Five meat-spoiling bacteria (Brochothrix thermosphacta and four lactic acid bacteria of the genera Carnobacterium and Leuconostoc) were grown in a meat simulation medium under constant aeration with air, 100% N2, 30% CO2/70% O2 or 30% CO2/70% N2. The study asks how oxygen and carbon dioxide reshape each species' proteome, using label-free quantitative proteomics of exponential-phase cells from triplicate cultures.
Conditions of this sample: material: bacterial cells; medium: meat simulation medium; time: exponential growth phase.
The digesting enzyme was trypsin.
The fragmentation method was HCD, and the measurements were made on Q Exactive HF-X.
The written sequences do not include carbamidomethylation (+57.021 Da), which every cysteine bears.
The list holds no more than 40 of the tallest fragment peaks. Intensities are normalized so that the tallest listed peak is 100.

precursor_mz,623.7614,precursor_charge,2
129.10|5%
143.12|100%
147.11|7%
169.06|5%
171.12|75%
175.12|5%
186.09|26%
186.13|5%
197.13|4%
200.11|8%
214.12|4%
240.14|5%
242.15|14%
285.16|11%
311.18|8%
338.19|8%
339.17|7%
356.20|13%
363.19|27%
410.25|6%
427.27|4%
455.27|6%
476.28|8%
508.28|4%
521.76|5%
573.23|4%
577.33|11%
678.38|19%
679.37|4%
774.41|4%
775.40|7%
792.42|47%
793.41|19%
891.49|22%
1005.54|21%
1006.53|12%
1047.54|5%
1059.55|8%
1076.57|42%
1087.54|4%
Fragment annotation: 175.12 (y1+) | 338.19 (y2+) | 573.23 (y8++) | 171.12 (a2+)
Suggested sequence: TPCQFCDYR
Est. probability: 90%
Theoretical neutral mass: 1245.4907 Da; Mass error: +14.1 ppm; Cleavages seen: 3 of 8; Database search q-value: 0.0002; Precursor neutral mass: 1245.508 Da